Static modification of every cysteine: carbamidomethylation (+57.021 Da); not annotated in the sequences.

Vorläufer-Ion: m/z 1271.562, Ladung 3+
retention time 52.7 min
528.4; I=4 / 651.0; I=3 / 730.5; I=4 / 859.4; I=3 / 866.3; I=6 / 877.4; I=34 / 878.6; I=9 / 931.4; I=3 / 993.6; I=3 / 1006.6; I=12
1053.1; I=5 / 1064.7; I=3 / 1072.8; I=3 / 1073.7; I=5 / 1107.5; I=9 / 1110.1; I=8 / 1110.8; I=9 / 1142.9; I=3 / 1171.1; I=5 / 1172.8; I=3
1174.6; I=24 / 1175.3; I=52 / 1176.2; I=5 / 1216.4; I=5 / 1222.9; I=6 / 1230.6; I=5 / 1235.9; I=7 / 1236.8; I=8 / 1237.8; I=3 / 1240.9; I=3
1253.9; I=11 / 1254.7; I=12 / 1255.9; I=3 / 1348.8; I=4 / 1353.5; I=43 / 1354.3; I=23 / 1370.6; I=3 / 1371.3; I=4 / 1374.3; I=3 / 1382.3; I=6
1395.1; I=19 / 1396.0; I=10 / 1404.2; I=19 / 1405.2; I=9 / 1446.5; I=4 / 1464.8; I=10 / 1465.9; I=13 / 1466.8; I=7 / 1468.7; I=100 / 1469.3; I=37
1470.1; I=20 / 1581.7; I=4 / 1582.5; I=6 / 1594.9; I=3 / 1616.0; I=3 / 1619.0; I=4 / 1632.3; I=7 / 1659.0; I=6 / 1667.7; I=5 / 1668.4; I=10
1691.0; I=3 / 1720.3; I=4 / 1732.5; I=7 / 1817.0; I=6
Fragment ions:
m/z 859.4: y8-H2O
m/z 877.4: y8
m/z 878.6: y8 isotope
m/z 1006.6: y9
m/z 1053.1: b18++
m/z 1072.8: b10
m/z 1107.5: y10
m/z 1110.8: b19++
m/z 1175.3: b20++
m/z 1254.7: y11
m/z 1255.9: y11 isotope
m/z 1353.5: b23++
m/z 1371.3: y23++
m/z 1404.2: b24++
m/z 1464.8: y13
m/z 1468.7: b25++
m/z 1619.0: b14
m/z 1659.0: b29-H2O++
m/z 1691.0: y29++
m/z 1732.5: b30++
Candidate: SETDARELGIYPR[+0.9840]ELEEDDEPLFTEPETAESDE
Est. probability: 0.50
Close rivals: SETDAR[+0.9840]ELGIYPRELEEDDEPLFTEPETAESDE (prob. 0.10); something unlisted (prob. 0.40)
Neutral mass: 3811.664 Da

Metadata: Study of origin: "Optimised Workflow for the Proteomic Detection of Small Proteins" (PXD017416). The specimen is from Bacillus subtilis subsp. subtilis str. 168. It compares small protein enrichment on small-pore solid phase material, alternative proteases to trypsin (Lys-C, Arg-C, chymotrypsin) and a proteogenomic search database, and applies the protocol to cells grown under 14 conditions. Sample details: strain: 168 trp+; material: cells (intracellular proteins); extract: Lys-C digest; method: LTQ Orbitrap Elite, CID. Digestion protease: trypsin. Ion dissociation was performed by CID. Fragment m/z values are accurate only to about 0.5.